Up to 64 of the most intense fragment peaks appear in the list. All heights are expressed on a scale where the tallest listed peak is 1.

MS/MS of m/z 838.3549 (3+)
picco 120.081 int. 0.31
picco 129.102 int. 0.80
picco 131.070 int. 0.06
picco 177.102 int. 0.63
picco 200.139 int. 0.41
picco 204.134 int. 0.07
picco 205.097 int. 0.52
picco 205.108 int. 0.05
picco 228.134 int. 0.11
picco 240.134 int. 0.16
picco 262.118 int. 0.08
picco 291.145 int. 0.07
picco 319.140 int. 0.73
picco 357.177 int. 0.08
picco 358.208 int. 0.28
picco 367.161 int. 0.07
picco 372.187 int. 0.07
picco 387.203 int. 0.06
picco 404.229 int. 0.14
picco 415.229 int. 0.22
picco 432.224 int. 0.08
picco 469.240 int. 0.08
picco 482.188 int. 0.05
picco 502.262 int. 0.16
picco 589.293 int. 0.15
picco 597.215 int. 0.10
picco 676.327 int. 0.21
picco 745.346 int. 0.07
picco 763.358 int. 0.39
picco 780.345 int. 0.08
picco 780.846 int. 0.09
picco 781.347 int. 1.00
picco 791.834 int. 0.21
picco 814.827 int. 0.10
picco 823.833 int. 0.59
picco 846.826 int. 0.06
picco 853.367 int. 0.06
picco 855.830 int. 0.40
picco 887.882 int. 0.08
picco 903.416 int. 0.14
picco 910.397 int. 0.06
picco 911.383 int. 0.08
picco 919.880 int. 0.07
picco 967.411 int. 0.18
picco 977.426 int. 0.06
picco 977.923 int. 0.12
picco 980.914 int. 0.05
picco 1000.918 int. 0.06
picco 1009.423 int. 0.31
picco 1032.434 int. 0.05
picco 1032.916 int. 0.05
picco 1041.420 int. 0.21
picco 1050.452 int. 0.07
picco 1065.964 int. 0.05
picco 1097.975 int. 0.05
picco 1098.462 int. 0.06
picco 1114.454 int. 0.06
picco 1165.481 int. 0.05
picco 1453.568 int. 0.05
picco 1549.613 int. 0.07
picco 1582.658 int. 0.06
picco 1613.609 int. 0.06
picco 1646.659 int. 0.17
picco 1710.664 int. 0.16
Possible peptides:
* GFNIGGEKPPGDDDM[Oxidation]GM[Oxidation]SSSSGPGGK, probability 0.98
Modified residues: oxidation on M15 and oxidation on M17; Formula: C101H157N29O42S2; Precursor error: -2.1 ppm; Share of listed intensity explained: 77%; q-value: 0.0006; Protein match: Eukaryotic translation initiation factor 3 subunit G (AXG93_131s1360, A0A176W2J8); Measured neutral mass: 2512.043 Da; Residues the ladder does not order: G1-F2, G5-E7, P10-D14, P23-G24, G25-K26
Peak assignments:
y1-H2O+ 129.102
b3+ 319.140
a2+ 177.102
y18-CH4SO++ 823.833
b2+ 205.097
NI-CO internal 200.139
y18++ 855.830
y9+ 763.358
F immonium 120.081
y22-CH4SO++ 1009.423
y4+ 358.208
y5+ 415.229
y22++ 1041.420
y8+ 676.327
y11+ 967.411
y18-CH4SO+ 1646.659
y18+ 1710.664
y6+ 502.262
y7+ 589.293
a4+ 404.229
y11-CH4SO+ 903.416
NI internal 228.134
PPGDDD internal 597.215
FN internal 262.118
y19-CH4SO++ 887.882
b4+ 432.224
IGGE internal 357.177
a3+ 291.145
y19++ 919.880
PPGD internal 367.161
y17-CH4SO+ 1549.613
y2+ 204.134
GGEK internal 372.187
y12-CH4SO+ 1050.452
y9-H2O+ 745.346
y17+ 1613.609
y12+ 1114.454
y18-H2O++ 846.826
y10+ 910.397
y22-NH3++ 1032.916
PPGDD internal 482.188
y13-CH4SO+ 1165.481

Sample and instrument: The biological source of the sample is Marchantia polymorpha. For digestion, trypsin was used. Setup: Orbitrap Exploris 480, HCD.